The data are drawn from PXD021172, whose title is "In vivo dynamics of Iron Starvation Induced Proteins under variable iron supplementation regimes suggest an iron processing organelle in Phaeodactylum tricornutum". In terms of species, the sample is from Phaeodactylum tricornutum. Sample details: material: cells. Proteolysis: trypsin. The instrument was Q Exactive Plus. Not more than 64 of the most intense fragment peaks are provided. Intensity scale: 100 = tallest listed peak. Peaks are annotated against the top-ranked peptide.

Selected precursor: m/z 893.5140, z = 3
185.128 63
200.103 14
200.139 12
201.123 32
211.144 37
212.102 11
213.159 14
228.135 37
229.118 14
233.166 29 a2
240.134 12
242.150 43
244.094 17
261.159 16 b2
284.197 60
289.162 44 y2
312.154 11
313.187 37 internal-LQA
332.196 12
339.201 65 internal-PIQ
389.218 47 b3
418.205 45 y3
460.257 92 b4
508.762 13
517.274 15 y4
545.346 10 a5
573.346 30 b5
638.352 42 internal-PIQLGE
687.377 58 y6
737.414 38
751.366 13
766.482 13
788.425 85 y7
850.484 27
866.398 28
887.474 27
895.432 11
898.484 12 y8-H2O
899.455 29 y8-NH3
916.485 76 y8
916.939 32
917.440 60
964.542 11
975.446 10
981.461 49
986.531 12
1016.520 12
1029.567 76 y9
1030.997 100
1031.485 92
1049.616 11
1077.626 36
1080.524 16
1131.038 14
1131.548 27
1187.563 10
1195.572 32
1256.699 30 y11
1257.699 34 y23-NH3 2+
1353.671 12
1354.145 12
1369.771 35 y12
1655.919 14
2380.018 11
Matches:
- FLQAIPIQLGEVINLLQTGLVENR - 99%
Calculated monoisotopic mass: 2677.5167 Da
Share of listed intensity explained: 45%
Cleavages seen: 13 of 23
Protein match: Uncharacterized protein (PTTT1_LOCUS28355, A0A8J9X3H0)
Residues the ladder does not order: F1-L2, P6-V12, N14-L15, G19-L20, N23-R24